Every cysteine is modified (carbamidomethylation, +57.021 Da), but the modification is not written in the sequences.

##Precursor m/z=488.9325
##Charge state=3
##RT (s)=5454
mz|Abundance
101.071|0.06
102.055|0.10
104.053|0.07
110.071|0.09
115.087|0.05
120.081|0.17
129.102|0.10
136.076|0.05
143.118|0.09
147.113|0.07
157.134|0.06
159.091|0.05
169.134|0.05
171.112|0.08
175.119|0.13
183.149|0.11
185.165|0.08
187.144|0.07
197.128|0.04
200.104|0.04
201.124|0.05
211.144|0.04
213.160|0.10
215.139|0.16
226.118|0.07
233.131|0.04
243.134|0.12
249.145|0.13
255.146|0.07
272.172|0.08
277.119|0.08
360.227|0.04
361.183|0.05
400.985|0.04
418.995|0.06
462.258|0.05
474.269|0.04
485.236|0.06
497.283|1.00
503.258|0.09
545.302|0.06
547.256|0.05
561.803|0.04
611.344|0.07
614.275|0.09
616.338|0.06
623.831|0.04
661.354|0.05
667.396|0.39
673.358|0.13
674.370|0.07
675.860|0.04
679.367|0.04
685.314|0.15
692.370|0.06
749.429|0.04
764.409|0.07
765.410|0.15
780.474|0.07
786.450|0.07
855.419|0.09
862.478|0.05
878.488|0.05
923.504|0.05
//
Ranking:
1) QADVAEALGIPQPR | secure, 99%
PTMs: none
Formula: C63H105N19O21
Theoretical neutral mass: 1463.7732 Da
Backbone bonds with an ion: 9 of 13
Measured neutral mass: 1463.776 Da
Order not shown by the fragments: Q1-A2, D3-A5, P11-Q12
Peak identities:
175.119: y1
272.172: y2
497.283: y4
249.145: y4++
667.396: y6
780.474: y7
200.104: b2
485.236: b5
614.275: b6
685.314: b7
855.419: b9
255.146: y2-NH3
101.071: a1
143.118: internal VA-CO
171.112: internal VA
183.149: internal IP-CO
211.144: internal IP
226.118: internal PQ
102.055: E immonium

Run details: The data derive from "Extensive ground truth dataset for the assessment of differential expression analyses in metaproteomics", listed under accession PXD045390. Digestion was done with trypsin. Run on Orbitrap Exploris 480, fragmented with HCD.